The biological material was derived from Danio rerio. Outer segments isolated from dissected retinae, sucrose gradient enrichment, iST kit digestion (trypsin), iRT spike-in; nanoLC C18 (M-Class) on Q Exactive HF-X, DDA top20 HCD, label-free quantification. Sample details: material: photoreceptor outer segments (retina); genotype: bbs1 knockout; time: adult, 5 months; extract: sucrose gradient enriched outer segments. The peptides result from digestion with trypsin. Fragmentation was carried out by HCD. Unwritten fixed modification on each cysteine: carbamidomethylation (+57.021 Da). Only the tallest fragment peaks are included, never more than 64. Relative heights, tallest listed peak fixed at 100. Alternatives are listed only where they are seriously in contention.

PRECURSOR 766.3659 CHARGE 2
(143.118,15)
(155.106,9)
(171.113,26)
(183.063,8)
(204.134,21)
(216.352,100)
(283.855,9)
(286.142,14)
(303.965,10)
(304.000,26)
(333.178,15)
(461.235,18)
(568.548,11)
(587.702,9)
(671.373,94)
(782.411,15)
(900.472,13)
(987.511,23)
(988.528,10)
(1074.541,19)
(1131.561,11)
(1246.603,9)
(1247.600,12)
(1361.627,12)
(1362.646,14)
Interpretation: VADDGSSTQPLQEGK (confidence 99%)
Mods: none
Formula: C62H102N18O27
Calculated monoisotopic mass: 1530.7162 Da
Intensity explained: 61%
Bonds covered: 10 of 14
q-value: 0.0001
Taxon: Danio rerio
Measured neutral mass: 1530.717 Da
Residues the ladder does not order: V1-A2, T8-Q9, P10-L11, G14-K15
Fragment matches:
y2 +GK: 204.134
y3 +E: 333.178
y4 +Q: 461.235
y6 +PL: 671.373
y8 +TQ: 900.472
y9 +S: 987.511
y10 +S: 1074.541
y11 +G: 1131.561
y12 +D: 1246.603
y13 +D: 1361.627
b2 +VA: 171.113
b3 +D: 286.142
y7-NH3: 782.411
a2: 143.118
y12 isotope: 1247.600